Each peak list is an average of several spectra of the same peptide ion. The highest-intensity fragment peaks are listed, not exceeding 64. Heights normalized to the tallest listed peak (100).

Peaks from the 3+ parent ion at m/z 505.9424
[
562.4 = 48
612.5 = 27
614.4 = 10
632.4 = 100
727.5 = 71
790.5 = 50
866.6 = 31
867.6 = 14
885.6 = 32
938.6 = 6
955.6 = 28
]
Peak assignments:
632.4: y6
790.5: y8 +TG
955.6: b9
614.4: y6-18
938.6: b9-17
Peptide matches:
#1 RLLDLDTGAESAVR (uncertain, 60%)

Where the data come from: The biological source of the sample is Zea mays. Spectra were acquired by HCD fragmentation. The fragment scans are low resolution (about ±0.5 m/z).